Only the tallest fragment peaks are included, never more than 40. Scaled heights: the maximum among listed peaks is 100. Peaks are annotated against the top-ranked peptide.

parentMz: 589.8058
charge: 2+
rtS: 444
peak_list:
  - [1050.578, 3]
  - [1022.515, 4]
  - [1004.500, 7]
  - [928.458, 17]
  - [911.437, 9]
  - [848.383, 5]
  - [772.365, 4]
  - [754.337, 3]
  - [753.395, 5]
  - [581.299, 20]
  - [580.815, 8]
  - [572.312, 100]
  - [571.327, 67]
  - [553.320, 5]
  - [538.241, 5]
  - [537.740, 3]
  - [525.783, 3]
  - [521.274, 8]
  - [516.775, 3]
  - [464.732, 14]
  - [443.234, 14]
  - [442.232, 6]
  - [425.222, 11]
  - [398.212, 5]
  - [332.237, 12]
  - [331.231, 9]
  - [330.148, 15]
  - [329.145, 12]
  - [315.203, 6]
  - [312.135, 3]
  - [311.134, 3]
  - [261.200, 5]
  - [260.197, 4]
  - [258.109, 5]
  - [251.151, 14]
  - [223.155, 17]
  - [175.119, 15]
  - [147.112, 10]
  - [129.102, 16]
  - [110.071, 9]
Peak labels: 110.07 Imm-H, 175.12 y1, 223.16 a2, 251.15 b2, 443.23 y3-17, 464.73 y8^2, 521.27 y9^2, 848.38 b8, 911.44 y8-17, 928.46 y8, 1004.50 b9
First choice: HIGPQGEERR (highly likely)
Chemical formula: C48H79N19O16
Theoretical neutral mass: 1177.5952 Da
Mass error: +1.6 ppm
Share of listed intensity explained: 26%
Bond coverage: 4 of 9
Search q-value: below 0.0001
Organism: Akkermansia muciniphila
Measured neutral mass: 1177.597 Da
Residues the ladder does not order: G3-E8

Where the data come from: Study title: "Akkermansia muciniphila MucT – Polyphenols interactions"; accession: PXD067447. The material is from Akkermansia muciniphila ATCC BAA-835. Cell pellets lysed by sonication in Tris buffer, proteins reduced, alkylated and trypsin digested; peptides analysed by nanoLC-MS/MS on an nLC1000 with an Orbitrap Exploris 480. Recorded for this sample: strain: MucT (ATCC BAA-835); material: cells; medium: basal medium; treatment: vehicle control; time: 21 h. Proteins were cut into peptides with trypsin. Data were collected with HCD fragmentation on Orbitrap Exploris 480.